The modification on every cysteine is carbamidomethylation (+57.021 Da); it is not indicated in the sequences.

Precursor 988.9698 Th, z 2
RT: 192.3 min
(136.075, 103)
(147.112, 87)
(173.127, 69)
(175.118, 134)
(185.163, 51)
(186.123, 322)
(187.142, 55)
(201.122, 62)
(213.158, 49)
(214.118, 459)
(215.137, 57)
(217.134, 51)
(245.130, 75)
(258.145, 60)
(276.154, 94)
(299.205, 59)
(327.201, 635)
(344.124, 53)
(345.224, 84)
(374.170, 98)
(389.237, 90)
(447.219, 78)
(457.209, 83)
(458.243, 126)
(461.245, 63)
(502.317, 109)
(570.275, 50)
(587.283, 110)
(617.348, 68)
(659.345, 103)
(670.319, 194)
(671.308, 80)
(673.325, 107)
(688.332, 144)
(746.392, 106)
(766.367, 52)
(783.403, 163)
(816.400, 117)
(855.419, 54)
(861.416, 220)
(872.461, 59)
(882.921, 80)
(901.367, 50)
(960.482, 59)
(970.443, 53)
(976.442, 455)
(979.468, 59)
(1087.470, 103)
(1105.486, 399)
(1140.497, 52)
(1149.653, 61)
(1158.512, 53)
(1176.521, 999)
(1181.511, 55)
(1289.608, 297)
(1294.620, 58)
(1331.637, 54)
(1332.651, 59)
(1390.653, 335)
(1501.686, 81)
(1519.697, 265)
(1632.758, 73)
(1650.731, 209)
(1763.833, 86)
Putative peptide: NVLMETIAEN(deam)DEDLIEK, 99%
PTMs: deamidation on N10; Monoisotopic mass: 1975.9296 Da; Error: -2.3 ppm; Share of listed intensity explained: 77%; Neutral mass: 1975.925 Da; Stretches of unproven order: N1-V2
Ion assignments:
  147.112 y1 +K
  276.154 y2 +E
  389.237 y3 +I
  502.317 y4 +L
  617.348 y5 +D
  746.392 y6 +E
  861.416 y7 +D
  976.442 y8 +N(deam)
  1105.486 y9 +E
  1176.521 y10 +A
  1289.608 y11 +I
  1390.653 y12 +T
  1519.697 y13 +E
  1650.731 y14 +M
  1763.833 y15 +L
  214.118 b2 +NV
  327.201 b3 +L
  458.243 b4 +M
  587.283 b5 +E
  688.332 b6 +T
  258.145 y2-H2O
  1087.470 y9-H2O
  1158.512 y10-H2O
  1501.686 y13-H2O
  670.319 b6-H2O
  671.308 b6-NH3
  783.403 b7-H2O
  855.419 b8-NH3
  186.123 a2
  299.205 a3
  185.163 internal VL-CO
  187.142 internal TI-CO
  213.158 internal VL
  215.137 internal TI
  217.134 internal LM-CO
  245.130 internal LM

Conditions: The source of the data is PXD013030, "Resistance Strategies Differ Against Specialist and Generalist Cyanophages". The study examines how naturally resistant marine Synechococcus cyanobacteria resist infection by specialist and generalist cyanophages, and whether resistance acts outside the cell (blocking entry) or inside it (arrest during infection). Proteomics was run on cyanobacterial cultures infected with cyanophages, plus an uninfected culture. Recorded for this sample: organism: Synechococcus; treatment: cyanophage infection. The sample was digested using trypsin. The instrument was Q Exactive, and the fragmentation method was HCD.